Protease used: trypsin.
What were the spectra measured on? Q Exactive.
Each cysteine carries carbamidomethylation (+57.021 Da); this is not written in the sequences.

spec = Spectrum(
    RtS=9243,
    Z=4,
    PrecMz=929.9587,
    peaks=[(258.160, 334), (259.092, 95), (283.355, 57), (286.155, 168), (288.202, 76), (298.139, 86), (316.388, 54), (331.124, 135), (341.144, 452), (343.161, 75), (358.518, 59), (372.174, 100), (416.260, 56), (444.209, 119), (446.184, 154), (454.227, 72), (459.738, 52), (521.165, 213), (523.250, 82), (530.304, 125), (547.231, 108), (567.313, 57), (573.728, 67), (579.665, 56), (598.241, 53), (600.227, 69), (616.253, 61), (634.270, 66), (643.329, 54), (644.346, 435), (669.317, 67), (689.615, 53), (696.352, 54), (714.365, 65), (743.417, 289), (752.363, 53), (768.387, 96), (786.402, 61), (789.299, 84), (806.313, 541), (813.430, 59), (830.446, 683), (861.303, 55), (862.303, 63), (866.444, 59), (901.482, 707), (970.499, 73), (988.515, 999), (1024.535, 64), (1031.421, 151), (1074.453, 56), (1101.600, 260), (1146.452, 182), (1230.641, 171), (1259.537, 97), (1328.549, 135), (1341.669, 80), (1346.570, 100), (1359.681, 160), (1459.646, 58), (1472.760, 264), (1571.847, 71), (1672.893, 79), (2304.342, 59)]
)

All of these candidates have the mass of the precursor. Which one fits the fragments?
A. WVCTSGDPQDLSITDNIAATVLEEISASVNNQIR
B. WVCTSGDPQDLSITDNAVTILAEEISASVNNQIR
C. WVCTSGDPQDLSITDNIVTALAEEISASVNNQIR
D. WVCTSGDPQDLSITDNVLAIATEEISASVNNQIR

A

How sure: very strong
Ion assignments: y9 at 988.515, y8 at 901.482, y7 at 830.446, b7 at 806.313, DPQ internal at 341.144, y5 at 644.346, a2 at 258.160, y6 at 743.417, y13 at 1472.760, y10 at 1101.600, b10 at 1146.452, y11 at 1230.641, b2 at 286.155, y12 at 1359.681, b3 at 446.184, b9 at 1031.421, TDN internal at 331.124, b12-H2O at 1328.549, y4 at 530.304, QDLS internal at 444.209, b4 at 547.231, LEE internal at 372.174, b12 at 1346.570, b11 at 1259.537, EE internal at 259.092, y12-H2O at 1341.669, y15 at 1672.893, y2 at 288.202, DNI internal at 343.161, y9-H2O at 970.499, PQDL internal at 454.227, y14 at 1571.847, b5 at 634.270, b5-H2O at 616.253, b13 at 1459.646, y3 at 416.260